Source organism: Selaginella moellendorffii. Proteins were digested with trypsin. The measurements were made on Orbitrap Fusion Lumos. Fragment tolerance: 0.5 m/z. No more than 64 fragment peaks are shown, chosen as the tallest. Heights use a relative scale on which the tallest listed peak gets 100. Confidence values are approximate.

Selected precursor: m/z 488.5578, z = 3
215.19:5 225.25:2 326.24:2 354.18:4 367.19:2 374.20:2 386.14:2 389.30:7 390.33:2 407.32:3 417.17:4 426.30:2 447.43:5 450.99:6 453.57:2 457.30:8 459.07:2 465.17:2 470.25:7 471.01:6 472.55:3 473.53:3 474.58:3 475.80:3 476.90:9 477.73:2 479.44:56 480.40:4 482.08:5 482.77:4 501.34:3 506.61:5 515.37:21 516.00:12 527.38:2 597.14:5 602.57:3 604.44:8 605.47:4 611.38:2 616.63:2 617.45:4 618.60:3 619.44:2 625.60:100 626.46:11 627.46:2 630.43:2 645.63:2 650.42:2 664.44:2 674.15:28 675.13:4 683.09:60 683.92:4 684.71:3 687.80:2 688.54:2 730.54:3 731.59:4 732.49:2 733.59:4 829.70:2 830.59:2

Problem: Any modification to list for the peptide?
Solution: Nope.

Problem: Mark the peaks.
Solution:
515.37 y8++
625.60 y10++ +GY
683.09 y11++ +D
215.19 b2+ +VD
674.15 y11-H2O++ or y11-NH3++

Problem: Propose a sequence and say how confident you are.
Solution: VDGYEEMLTHNR [firm, 99%]

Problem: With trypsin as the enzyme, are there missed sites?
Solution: None present.

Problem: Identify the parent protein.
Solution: NADH dehydrogenase [ubiquinone] iron-sulfur protein 2 (nad7, F2YI96), residues 189 to 200.

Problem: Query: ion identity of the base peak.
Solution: The annotation at m/z 625.60 is y10++, which stands for the last 10 residues (GYEEMLTHNR), charge 2+.

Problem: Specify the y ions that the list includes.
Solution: y8, y10 and y11.